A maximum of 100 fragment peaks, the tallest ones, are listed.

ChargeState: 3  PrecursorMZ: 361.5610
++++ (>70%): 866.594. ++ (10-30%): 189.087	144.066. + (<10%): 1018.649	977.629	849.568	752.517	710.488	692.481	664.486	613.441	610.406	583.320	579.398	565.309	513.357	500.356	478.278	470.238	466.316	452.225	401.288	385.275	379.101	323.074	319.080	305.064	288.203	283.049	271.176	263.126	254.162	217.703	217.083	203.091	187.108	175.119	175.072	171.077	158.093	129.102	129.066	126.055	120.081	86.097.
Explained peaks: 175.119: y1+ +R; 288.203: y2+ +I; 401.288: y3+ +L; 500.356: y4+ +V; 613.441: y5+ +I; 385.275: y6++ +R; 866.594: y7+ +P; 217.083: b2+ +DT; 470.238: b4+ +PR; 583.320: b5+ +I; 158.093: y1-NH3+; 271.176: y2-NH3+; 752.517: y6-NH3+; 849.568: y7-NH3+; 452.225: b4-H2O+; 565.309: b5-H2O+; 189.087: a2+; 254.162: internal PR; 466.316: internal PRIV; 579.398: internal PRIVL; 692.481: internal PRIVLI; 86.097: immonium L/I
Best hit: DTPRIVLIR, 99%
Modified residues: none; Molecular formula: C48H87N15O13; Theoretical neutral mass: 1081.6608 Da; Cleavages seen: 7 of 8; Species: Homo sapiens

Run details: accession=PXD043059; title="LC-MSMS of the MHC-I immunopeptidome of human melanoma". Sample: Homo sapiens. Sample conditions: extract: MHC class I immunoprecipitated peptides. The peptides were analyzed without enzymatic digestion. The mass spectrometer used for acquisition was orbitrap.